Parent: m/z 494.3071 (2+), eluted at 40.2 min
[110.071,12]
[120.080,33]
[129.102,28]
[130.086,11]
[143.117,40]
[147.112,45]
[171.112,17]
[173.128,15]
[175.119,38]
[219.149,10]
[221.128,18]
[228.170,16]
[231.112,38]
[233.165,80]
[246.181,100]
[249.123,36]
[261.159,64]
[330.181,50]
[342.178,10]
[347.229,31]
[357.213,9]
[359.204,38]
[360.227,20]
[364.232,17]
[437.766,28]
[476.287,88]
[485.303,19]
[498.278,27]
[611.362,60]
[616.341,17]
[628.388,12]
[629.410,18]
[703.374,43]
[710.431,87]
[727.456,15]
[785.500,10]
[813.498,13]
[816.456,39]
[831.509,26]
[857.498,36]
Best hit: LFVIRPSR (prob. 99%)
Calculated mass: 986.6025 Da
Explained intensity: 48%
From protein: NADH dehydrogenase [ubiquinone] 1 beta subcomplex subunit 5, mitochondrial (NDUFB5, O43674)
Residues: 54-61
Species: Homo sapiens
Observed mass: 986.600 Da
Fragment annotation:
[110.071,12] none
[120.080,33] imm F
[129.102,28] none
[130.086,11] none
[143.117,40] none
[147.112,45] none
[171.112,17] none
[173.128,15] none
[175.119,38] y1
[219.149,10] none
[221.128,18] none
[228.170,16] none
[231.112,38] none
[233.165,80] a2
[246.181,100] none
[249.123,36] none
[261.159,64] b2
[330.181,50] none
[342.178,10] y3-NH3
[347.229,31] none
[357.213,9] none
[359.204,38] y3
[360.227,20] b3
[364.232,17] y6++
[437.766,28] y7++
[476.287,88] none
[485.303,19] parent-H2O++
[498.278,27] y4-NH3
[611.362,60] y5-NH3
[616.341,17] none
[628.388,12] y5
[629.410,18] b5
[703.374,43] none
[710.431,87] y6-NH3
[727.456,15] y6
[785.500,10] a7
[813.498,13] b7
[816.456,39] none
[831.509,26] none
[857.498,36] y7-NH3

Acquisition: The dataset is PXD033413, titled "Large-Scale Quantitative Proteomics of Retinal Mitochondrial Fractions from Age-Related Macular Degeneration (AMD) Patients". Organism of origin: Homo sapiens. The sample: material: retinal pigment epithelium, organelle-enriched fraction; clinical group: early AMD (Minnesota Grading System stage 2). Protease: trypsin. Acquisition was done on Orbitrap Fusion Lumos.